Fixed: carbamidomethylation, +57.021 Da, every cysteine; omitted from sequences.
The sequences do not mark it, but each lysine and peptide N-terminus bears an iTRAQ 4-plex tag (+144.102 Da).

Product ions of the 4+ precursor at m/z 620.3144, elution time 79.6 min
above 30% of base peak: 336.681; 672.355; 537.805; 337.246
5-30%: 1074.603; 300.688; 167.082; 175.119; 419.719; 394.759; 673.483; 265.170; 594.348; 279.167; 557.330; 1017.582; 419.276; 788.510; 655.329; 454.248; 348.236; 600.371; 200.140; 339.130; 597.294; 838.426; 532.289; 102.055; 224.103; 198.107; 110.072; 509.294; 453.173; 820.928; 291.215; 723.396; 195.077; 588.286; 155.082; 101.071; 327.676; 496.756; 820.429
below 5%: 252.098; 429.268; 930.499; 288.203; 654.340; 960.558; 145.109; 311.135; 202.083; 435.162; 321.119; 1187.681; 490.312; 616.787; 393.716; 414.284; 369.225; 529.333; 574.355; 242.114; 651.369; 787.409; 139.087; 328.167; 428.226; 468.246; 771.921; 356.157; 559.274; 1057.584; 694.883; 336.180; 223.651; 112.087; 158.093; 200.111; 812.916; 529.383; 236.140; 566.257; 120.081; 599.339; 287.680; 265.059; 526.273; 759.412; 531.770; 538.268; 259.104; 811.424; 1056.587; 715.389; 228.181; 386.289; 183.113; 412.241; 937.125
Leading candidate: RQQDPS[Phospho]PGSNLGGGDDLKLR
How sure: 99%
Chemical formula: C94[13C]6H169N32[15N]2O37P
Theoretical neutral mass: 2477.2267 Da
Precursor error: +0.7 ppm
Share of listed intensity explained: 67%
Backbone bonds with an ion: 15 of 19
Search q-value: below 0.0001
Taxon: Mus musculus
Neutral mass: 2477.228 Da
Matched peaks: 101.071 immonium Q, 112.087 immonium R-NH3, 145.109 whole tag, 155.082 int. PG, 158.093 y1-NH3, 175.119 y1, 202.083 int. SN, 224.103 int. PGS-H2O, 242.114 int. PGS, 259.104 int. GSN, 265.059 int. PS[Phospho], 279.167 b3++, 288.203 y2, 327.676 b4-H2O++, 328.167 b4-NH3++, 336.681 b4++, 337.246 y4++, 356.157 int. PGSN, 386.289 int. LK, 394.759 y5++, 412.241 b2-NH3, 419.719 b6-H3PO4++, 429.268 b2, 468.246 b7-H3PO4++, 496.756 b8-H3PO4++, 509.294 y8++, 529.333 a3, 537.805 y9++, 557.330 b3, 594.348 y10++, 597.294 b10-H3PO4++, 651.369 y11++, 654.340 b4-H2O, 655.329 b4-NH3, 672.355 b4, 673.483 y4, 694.883 y12++, 723.396 y13++, 771.921 y14++, 788.510 y5, 838.426 b6-H3PO4, 960.558 y7, 1017.582 y8, 1056.587 y9-H2O, 1057.584 y9-NH3, 1074.603 y9, 1187.681 y10

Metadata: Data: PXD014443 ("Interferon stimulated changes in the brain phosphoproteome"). This one is from Mus musculus. Experimental condition: material: primary astrocytes; extract: singly phosphorylated peptides; fraction: 2. Enzyme used for proteolysis: trypsin. Spectrometer: Q Exactive.